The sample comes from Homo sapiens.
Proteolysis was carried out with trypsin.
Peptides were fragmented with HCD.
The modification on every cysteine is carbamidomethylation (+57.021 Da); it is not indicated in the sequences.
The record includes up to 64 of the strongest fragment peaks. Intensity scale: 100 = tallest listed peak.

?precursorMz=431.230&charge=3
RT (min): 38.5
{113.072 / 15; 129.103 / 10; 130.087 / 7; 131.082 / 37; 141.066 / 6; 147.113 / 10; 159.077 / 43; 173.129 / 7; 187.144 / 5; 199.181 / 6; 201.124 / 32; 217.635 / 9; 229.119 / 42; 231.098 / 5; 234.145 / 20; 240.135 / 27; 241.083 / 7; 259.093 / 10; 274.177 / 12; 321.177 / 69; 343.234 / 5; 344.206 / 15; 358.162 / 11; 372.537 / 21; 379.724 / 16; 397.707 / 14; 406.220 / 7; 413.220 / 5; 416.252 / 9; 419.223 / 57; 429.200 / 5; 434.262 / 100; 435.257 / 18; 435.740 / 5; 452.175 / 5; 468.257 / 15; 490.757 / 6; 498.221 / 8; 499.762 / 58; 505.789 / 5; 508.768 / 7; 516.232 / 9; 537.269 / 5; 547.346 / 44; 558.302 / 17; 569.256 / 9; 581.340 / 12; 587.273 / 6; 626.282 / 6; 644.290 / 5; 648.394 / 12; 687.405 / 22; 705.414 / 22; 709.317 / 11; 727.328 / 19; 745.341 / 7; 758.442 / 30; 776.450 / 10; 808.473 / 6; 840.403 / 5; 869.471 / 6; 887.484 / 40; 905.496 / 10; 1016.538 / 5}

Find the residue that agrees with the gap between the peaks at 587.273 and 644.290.
For a gap of 57.017, the match is glycine (G), with residue mass 57.021.

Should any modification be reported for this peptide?
Yes. To be listed: deamidation on Q4.

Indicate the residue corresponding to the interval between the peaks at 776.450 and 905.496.
Between the peaks lies a gap of 129.046, matching glutamate (E), for which the residue mass is 129.043.

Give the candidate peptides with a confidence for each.
GTVQ(deam)EAGTLLSSK
Probability: 99%

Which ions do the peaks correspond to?
129.103 (y1-H2O), 130.087 (y1-NH3), 131.082 (a2), 141.066 (b2-H2O), 147.113 (y1), 159.077 (b2), 173.129 (internal TV-CO), 201.124 (internal TV), 217.635 (y4²⁺), 229.119 (internal VQ(deam)), 231.098 (internal Q(deam)E-CO), 234.145 (y2), 240.135 (b3-H2O), 241.083 (internal Q(deam)E-H2O), 259.093 (internal Q(deam)E), 274.177 (y5²⁺), 321.177 (y3), 344.206 (y7-H2O²⁺), 358.162 (internal VQ(deam)E), 379.724 (y8-H2O²⁺), 416.252 (y4-H2O), 429.200 (internal VQ(deam)EA), 434.262 (y4), 498.221 (b5-H2O), 508.768 (y10-H2O²⁺), 516.232 (b5), 547.346 (y5), 558.302 (y11-H2O²⁺), 569.256 (b6-H2O), 587.273 (b6), 626.282 (b7-H2O), 644.290 (b7), 648.394 (y6), 687.405 (y7-H2O), 705.414 (y7), 727.328 (b8-H2O), 745.341 (b8), 758.442 (y8-H2O), 776.450 (y8), 887.484 (y9-H2O), 905.496 (y9), 1016.538 (y10-H2O)

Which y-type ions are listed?
y1, y2, y3, y4, y5, y6, y7, y8 and y9.